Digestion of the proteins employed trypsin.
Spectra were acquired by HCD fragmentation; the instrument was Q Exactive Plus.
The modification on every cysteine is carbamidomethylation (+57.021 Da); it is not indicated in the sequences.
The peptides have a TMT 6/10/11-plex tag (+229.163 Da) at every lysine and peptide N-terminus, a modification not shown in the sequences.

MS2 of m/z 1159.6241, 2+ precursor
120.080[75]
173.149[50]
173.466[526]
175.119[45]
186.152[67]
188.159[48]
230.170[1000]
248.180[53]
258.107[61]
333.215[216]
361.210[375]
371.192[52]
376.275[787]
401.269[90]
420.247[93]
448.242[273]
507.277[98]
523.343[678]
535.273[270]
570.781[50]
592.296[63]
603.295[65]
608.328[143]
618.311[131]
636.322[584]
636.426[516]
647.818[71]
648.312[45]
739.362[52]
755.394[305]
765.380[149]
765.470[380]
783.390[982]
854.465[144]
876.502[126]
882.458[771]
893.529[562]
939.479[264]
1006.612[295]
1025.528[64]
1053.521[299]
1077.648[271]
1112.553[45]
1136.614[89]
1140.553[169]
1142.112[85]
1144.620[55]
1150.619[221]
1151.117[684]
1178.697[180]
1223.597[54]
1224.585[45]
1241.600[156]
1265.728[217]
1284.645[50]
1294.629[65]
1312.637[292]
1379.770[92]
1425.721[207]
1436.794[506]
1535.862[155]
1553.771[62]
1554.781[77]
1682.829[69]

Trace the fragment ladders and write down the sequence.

The 2+ precursor at m/z 1159.6241 corresponds to a neutral mass of 2317.234 Da.

Series: y; read from: C-terminus; start: water plus a proton (19.018):
y1 376.275: +357.257 = K(+229.16)
y2 523.343: +147.068 = F
y3 636.426: +113.083 = L/I
y4 765.470: +129.044 = E
y5 893.529: +128.059 = Q
y6 1006.612: +113.083 = L/I
y7 1077.648: +71.036 = A
y8 1178.697: +101.049 = T
y9 1265.728: +87.031 = S
y10 1379.770: +114.042 = N
y11 1436.794: +57.024 = G
y12 1535.862: +99.068 = V
The whole peptide (MH+) lies 782.38 above the last y ion, matching unidentified residues

b ladder (N-terminus first), start = proton (1.007):
b1 361.210: +360.203 = M with the terminal +229.16
b2 448.242: +87.032 = S
b3 535.273: +87.031 = S
b4 636.322: +101.049 = T
b5 783.390: +147.068 = F
b6 882.458: +99.068 = V
b7 939.479: +57.021 = G
b8 1053.521: +114.042 = N
b9 1140.553: +87.032 = S
b10 1241.600: +101.047 = T
b11 1312.637: +71.037 = A
b12 1425.721: +113.084 = L/I
b13 1553.771: +128.050 = Q
b14 1682.829: +129.058 = E
Last b ion to MH+ minus water: 617.40 = unidentified residues

MSSTFVGNSTAIQELFK, calculated mass 2317.239 Da, is the peptide that was matched. The steps do not tell L from I, so the letters chosen there are not shown by the ladders.

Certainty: firm
Explained peaks:
* 120.080 = imm F
* 230.170 = whole tag
* 258.107 = int(QE)
* 333.215 = a1
* 361.210 = b1
* 371.192 = int(IQE)
* 376.275 = y1
* 420.247 = a2
* 448.242 = b2
* 507.277 = a3
* 523.343 = y2
* 535.273 = b3
* 608.328 = a4
* 618.311 = b4-H2O
* 636.322 = b4
* 636.426 = y3
* 755.394 = a5
* 765.380 = b5-H2O
* 765.470 = y4
* 783.390 = b5
* 854.465 = a6
* 876.502 = y5-NH3
* 882.458 = b6
* 893.529 = y5
* 939.479 = b7
* 1006.612 = y6
* 1025.528 = a8
* 1053.521 = b8
* 1077.648 = y7
* 1112.553 = a9
* 1140.553 = b9
* 1150.619 = parent-H2O²⁺
* 1151.117 = parent-NH3²⁺
* 1178.697 = y8
* 1223.597 = b10-H2O
* 1224.585 = b10-NH3
* 1241.600 = b10
* 1265.728 = y9
* 1284.645 = a11
* 1294.629 = b11-H2O
* 1312.637 = b11
* 1379.770 = y10
* 1425.721 = b12
* 1436.794 = y11
* 1535.862 = y12
* 1553.771 = b13
* 1554.781 = b13 isotope
* 1682.829 = b14